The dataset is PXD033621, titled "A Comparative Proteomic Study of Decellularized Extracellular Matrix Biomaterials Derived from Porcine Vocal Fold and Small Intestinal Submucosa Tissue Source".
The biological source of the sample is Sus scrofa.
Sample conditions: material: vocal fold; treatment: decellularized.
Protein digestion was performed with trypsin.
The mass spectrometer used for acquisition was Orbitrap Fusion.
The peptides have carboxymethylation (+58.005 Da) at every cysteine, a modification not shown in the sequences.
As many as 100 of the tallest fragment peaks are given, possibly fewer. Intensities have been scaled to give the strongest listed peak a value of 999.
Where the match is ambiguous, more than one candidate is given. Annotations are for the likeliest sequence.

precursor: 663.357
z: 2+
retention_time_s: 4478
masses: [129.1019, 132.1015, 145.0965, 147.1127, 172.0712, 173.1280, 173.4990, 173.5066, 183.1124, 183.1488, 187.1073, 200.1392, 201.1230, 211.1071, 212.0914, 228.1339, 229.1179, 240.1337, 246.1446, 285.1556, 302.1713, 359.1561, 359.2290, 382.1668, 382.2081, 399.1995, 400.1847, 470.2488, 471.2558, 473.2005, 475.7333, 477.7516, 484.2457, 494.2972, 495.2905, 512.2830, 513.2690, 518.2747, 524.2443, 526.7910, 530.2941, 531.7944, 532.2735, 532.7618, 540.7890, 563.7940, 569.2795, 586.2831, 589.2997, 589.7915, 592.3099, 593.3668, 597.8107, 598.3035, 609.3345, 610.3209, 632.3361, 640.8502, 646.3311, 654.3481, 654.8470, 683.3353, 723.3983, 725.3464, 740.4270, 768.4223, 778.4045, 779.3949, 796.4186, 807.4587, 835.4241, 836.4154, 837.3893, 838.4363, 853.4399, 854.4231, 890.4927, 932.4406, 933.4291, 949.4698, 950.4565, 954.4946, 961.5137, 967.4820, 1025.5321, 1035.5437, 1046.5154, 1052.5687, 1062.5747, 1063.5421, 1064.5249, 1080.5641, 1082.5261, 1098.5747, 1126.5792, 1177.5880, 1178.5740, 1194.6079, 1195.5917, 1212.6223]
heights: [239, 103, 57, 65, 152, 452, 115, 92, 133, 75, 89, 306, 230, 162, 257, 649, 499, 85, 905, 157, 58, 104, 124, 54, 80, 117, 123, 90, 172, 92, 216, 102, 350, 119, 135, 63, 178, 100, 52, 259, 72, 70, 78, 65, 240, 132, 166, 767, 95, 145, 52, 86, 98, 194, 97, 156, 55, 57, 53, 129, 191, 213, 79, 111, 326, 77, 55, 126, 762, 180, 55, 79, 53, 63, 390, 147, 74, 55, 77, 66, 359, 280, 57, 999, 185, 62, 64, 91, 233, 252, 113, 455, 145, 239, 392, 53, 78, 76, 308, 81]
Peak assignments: {"132.1015": "y_1 +L", "246.1446": "y_2 +N", "359.2290": "y_3 +I", "530.2941": "y_5 +GN", "740.4270": "y_7 +PI", "1098.5747": "y_10 +KDD", "1212.6223": "y_11 +N", "228.1339": "b_2 +LN", "471.2558": "b_4 +KD", "586.2831": "b_5 +D", "683.3353": "b_6 +P", "796.4186": "b_7 +I", "853.4399": "b_8 +G", "967.4820": "b_9 +N", "484.2457": "b_9 2+", "1080.5641": "b_10 +I", "540.7890": "b_10 2+", "1194.6079": "b_11 +N", "597.8107": "b_11 2+", "229.1179": "y_2-NH3", "513.2690": "y_5-NH3", "723.3983": "y_7-NH3", "838.4363": "y_8-NH3", "1195.5917": "y_11-NH3", "598.3035": "y_11-NH3 2+", "211.1071": "b_2-NH3", "778.4045": "b_7-H2O", "779.3949": "b_7-NH3", "835.4241": "b_8-H2O", "836.4154": "b_8-NH3", "949.4698": "b_9-H2O", "950.4565": "b_9-NH3", "475.7333": "b_9-NH3 2+", "1063.5421": "b_10-NH3", "532.2735": "b_10-NH3 2+", "1177.5880": "b_11-NH3", "589.2997": "b_11-NH3 2+", "200.1392": "a_2", "768.4223": "a_7", "1052.5687": "a_10", "654.3481": "p-H2O 2+", "654.8470": "p-NH3 2+", "172.0712": "GN internal", "285.1556": "IGN internal", "359.1561": "KDD internal", "382.2081": "PIGN internal", "399.1995": "GNIN internal", "473.2005": "NKDD internal", "495.2905": "PIGNI internal", "609.3345": "PIGNIN internal"}
Candidates, best first:
  LNKDDPIGNINL [99%]
Mods: none | Formula: C57H96N16O20 | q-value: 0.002 | Protein's organism: Sus scrofa | Specificity: one end was not made by the enzyme | Stretches of unproven order: K3-D4